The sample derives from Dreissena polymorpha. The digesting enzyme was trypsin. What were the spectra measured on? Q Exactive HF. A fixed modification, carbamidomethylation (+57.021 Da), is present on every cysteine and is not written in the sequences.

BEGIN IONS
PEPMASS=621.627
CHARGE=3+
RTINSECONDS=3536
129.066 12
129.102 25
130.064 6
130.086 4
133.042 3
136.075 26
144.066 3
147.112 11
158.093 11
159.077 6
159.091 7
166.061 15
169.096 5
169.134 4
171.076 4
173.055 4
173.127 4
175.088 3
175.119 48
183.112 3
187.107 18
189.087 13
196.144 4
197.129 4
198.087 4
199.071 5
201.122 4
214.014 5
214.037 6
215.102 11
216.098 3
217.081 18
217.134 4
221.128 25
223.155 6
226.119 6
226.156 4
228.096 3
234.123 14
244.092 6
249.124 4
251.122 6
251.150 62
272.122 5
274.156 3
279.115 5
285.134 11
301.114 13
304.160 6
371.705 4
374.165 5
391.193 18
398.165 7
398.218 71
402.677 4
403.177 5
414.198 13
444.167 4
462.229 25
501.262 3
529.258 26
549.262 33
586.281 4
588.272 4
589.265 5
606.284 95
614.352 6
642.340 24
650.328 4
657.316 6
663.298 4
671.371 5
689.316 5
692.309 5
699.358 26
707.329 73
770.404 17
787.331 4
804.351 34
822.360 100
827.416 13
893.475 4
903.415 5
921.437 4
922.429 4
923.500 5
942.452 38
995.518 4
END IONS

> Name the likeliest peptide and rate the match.
* LHFMLGAGDVDTGSASER 0.99

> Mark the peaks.
y1	175.119
y2	304.160
y3	391.193
y4	462.229
y5	549.262
y6	606.284
y7	707.329
y8	822.360
y9	921.437
b2	251.150
b3	398.218
b4	529.258
b5	642.340
b6	699.358
b7	770.404
b8	827.416
b9	942.452
y1-NH3	158.093
y3-NH3	374.165
y6-H2O	588.272
y6-NH3	589.265
y7-H2O	689.316
y8-H2O	804.351
y8-H2O++	402.677
y9-H2O	903.415
a2	223.155
a4	501.262
a6	671.371
int. GA	129.066
int. TG	159.077
int. GD	173.055
int. DV-CO	187.107
int. DT-CO	189.087
int. GSA-H2O	198.087
int. DT-H2O	199.071
int. DV	215.102
int. GSA	216.098
int. DT	217.081
int. AGD	244.092
int. FM-CO	251.122
int. GDV	272.122
int. FM	279.115
int. HF	285.134
int. GAGD	301.114

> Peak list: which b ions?
b2, b3, b4, b5, b6, b7, b8 and b9.

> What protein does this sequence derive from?
Uncharacterized protein (DPMN_157300, A0A9D4INR0), residues 30 to 47.